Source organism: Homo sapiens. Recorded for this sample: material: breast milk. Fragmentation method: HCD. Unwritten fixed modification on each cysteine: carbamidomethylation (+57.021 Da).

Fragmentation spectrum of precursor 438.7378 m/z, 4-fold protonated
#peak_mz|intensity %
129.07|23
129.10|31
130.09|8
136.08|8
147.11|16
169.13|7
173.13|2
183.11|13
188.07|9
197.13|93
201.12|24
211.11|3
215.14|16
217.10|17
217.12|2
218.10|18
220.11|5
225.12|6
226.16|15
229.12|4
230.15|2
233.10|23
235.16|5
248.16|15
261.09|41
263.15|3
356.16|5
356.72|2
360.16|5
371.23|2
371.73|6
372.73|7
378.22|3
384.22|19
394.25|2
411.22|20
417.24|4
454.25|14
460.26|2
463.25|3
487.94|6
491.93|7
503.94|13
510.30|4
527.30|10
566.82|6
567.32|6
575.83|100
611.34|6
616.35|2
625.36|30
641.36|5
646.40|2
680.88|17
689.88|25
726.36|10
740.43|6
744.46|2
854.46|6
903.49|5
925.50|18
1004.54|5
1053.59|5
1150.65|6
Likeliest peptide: EIMEVPKAKDTVYTK 0.99
Modifications: none
Theoretical neutral mass: 1750.9175 Da
Mass error: +2.6 ppm
Explained intensity: 81%
Bond coverage: 13 of 14
From protein: Beta-casein (CSN2, P05814)
Organism: Homo sapiens
Stretches of unproven order: E1-I2
Annotated peaks: 129.10 y1-H2O | 130.09 y1-NH3 | 136.08 immonium Y | 147.11 y1 | 169.13 int(VP-CO) | 173.13 int(TV-CO) | 183.11 int(TV-H2O) | 197.13 int(VP) | 201.12 int(TV) | 211.11 int(EV-H2O) | 215.14 a2 | 225.12 b2-H2O | 226.16 int(PK) | 229.12 int(EV) | 230.15 y2-H2O | 233.10 int(ME-CO) | 248.16 y2 | 261.09 int(ME) | 356.16 b3-H2O | 360.16 int(MEV) | 384.22 y10^3 | 411.22 y3 | 417.24 y11^3 | 460.26 y12^3 | 463.25 y8^2 | 503.94 y13^3 | 510.30 y4 | 527.30 y9^2 | 566.82 y10-H2O^2 | 567.32 y10-H2O^2+i | 575.83 y10^2 | 611.34 y5 | 616.35 y11-H2O^2 | 625.36 y11^2 | 641.36 int(PKAKDT) | 680.88 y12-H2O^2 | 689.88 y12^2 | 726.36 y6 | 854.46 y7 | 925.50 y8 | 1053.59 y9 | 1150.65 y10